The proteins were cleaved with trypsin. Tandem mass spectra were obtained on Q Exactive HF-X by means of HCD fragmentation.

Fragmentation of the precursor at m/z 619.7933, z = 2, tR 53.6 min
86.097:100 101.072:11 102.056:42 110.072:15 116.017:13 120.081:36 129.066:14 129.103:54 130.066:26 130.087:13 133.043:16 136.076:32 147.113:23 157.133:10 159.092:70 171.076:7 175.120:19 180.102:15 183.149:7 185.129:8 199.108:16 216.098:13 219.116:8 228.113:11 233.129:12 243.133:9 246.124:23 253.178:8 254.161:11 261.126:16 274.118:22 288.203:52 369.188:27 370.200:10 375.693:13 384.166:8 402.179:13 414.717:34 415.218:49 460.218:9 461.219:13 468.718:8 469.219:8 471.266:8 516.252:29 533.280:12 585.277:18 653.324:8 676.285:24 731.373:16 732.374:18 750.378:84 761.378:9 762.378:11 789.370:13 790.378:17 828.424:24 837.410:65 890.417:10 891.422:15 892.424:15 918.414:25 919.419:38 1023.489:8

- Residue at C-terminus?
  That is arginine (R).

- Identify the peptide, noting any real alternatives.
  - GASWSPSYDLR - 99%

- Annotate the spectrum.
  immonium L/I	86.097
y6+	750.378
immonium W	159.092
y7+	837.410
y2+	288.203
immonium Y	136.076
y1+	175.120
y6-H2O+	732.374
b2+	129.066
b3+	216.098
b4+	402.179
y6++	375.693
a2+	101.072
y5+	653.324
y8+	1023.489
b4-H2O+	384.166

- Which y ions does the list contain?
  y1, y2, y5, y6, y7 and y8.

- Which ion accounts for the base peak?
  At m/z 86.097 the ion is immonium L/I, which denotes the immonium ion of leucine or isoleucine.

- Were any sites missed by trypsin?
  No missed sites.

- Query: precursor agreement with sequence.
  By calculation the m/z is 619.7937, which means an error of -0.6 ppm.